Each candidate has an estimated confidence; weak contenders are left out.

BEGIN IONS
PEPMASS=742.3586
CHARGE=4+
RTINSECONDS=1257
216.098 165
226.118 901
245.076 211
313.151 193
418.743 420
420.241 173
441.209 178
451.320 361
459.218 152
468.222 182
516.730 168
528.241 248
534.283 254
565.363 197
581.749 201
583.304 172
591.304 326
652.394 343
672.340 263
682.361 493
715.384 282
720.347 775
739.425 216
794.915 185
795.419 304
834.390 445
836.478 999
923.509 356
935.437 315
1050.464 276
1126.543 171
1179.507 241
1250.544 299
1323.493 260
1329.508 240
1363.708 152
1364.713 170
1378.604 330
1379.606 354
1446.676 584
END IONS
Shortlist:
1. [TMTpro]-DGGGENTDEAQPQPQSQSPSSNK[TMTpro] | confident
Mods: a TMTpro tag on the N-terminus and a TMTpro tag on K23; Formula: C108[13C]14H194N32[15N]4O49; Monoisotopic mass: 2965.4146 Da; Intensity explained: 79%; Cleavages seen: 17 of 22; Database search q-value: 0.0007; Protein match: Serine/threonine-protein phosphatase 2A 56 kDa regulatory subunit (Ppp2r5d, Q7TNL5); Location: 28-50; Species: Mus musculus
Peak assignments:
y1: 451.320
y2: 565.363
y3: 652.394
y4: 739.425
y5: 836.478
y5++: 418.743
y6: 923.509
y10: 1363.708
y10++: 682.361
y12++: 794.915
b1: 420.241
b3: 534.283
b4: 591.304
b5: 720.347
b6: 834.390
b7: 935.437
b8: 1050.464
b9: 1179.507
b10: 1250.544
b11: 1378.604
NT internal: 216.098
QP internal: 226.118
DE internal: 245.076
PQS internal: 313.151
QPQS internal: 441.209
PQSQS internal: 528.241
y12++ iso1: 795.419
y10 iso1: 1364.713
b11 iso1: 1379.606

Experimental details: Sample species: Mus musculus. Digestion was done with trypsin. Fragmentation mode: HCD.